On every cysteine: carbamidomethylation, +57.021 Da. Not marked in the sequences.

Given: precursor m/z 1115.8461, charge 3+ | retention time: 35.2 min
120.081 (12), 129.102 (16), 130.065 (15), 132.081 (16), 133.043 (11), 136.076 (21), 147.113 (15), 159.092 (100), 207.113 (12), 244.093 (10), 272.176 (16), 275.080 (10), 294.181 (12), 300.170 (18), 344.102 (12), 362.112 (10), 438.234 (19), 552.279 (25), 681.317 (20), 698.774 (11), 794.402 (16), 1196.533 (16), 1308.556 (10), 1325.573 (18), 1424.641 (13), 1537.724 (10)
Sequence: YADQDQNSICNSLLWLVENCQLENGSFK (highly likely, 90%)
Formula: C143H217N39O50S2
Calculated monoisotopic mass: 3344.5078 Da
Precursor error: +2.6 ppm
Intensity explained: 91%
Backbone bonds with an ion: 10 of 27
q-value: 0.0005
Residues the ladder does not order: Y1-W15, N19-Q21, G25-S26
Fragment ions:
120.081  imm(F)
129.102  y1-18
133.043  imm(C(cam))
136.076  imm(Y)
147.113  y1
159.092  imm(W)
207.113  a2
244.093  internal DQ
272.176  internal LW-28
275.080  internal CN
294.181  y2
300.170  internal LW
344.102  internal CNS-18
362.112  internal CNS
438.234  y4
552.279  y5
681.317  y6
794.402  y7
1196.533  y10
1308.556  y11-17
1325.573  y11
1424.641  y12
1537.724  y13

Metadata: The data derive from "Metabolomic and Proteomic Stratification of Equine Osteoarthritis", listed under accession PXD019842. Sample: Equus caballus. Experimental condition: material: synovial fluid; extract: ProteoMiner depleted. Cleaved with trypsin. These spectra were measured on Q Exactive.